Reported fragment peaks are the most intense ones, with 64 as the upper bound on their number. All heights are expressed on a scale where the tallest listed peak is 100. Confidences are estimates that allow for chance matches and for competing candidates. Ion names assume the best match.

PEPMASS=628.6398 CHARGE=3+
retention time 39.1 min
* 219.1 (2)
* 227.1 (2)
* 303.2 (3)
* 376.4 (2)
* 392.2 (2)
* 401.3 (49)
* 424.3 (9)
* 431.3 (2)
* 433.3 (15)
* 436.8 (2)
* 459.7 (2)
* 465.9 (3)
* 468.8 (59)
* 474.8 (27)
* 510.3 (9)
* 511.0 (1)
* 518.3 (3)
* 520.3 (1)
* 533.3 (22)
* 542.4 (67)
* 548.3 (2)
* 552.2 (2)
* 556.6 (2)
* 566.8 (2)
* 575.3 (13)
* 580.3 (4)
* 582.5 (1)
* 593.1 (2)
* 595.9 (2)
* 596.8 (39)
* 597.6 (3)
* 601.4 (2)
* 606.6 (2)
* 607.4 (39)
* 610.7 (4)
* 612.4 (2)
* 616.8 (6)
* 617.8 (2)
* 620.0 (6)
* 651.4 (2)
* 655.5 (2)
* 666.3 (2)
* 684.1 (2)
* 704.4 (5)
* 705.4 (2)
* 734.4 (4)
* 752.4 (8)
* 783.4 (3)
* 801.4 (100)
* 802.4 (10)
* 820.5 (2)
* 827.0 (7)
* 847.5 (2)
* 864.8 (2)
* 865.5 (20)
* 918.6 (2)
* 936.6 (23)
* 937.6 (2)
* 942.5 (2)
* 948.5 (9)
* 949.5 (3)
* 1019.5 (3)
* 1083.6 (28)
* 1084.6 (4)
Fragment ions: 303.2 is y3, 431.3 is y4, 518.3 is y5, 575.3 is y6, 704.4 is y7, 801.4 is y8, 401.3 is y8^2, 948.5 is y9, 474.8 is y9^2, 1019.5 is y10, 510.3 is y10^2, 651.4 is b3, 752.4 is b4, 865.5 is b5, 433.3 is b5^2, 936.6 is b6, 468.8 is b6^2, 1083.6 is b7, 542.4 is b7^2, 827.0 is b13^2, 783.4 is y8-H2O, 465.9 is y9-H2O^2, 734.4 is b4-H2O, 918.6 is b6-H2O, 533.3 is b7-H2O^2, 705.4 is y7 isotope, 802.4 is y8 isotope, 937.6 is b6 isotope, 949.5 is y9 isotope, 1084.6 is b7 isotope
Top hit: (tmt)-EYETLAM(ox)PEGSQAGR - 99%
Mods: a TMT 6/10/11-plex tag on the N-terminus and oxidation on M7
Chemical formula: C76[13C]4H127N20[15N]O29S
Mass error: +2.2 ppm
Intensity explained: 76%
Bond coverage: 11 of 14
From protein: Transcription termination factor 1 (TTF1, Q15361)
Residues: 230-244
Taxon: Homo sapiens
Observed mass: 1882.898 Da

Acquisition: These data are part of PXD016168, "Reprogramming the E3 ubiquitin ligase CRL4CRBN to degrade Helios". Sample origin: Homo sapiens. Sample details: run type: fraction series; strain: Jurkat; material: cells; health: T-cell acute lymphoblastic leukemia cell line; time: 4 hours; tmt channels: vehicle (DMSO) x3, ALV1 1 µM, ALV2 1 µM; fraction: 8. The peptides result from digestion with trypsin. MS/MS on Orbitrap Fusion Lumos, fragmentation by CID. Fragment m/z values are accurate only to about 0.5.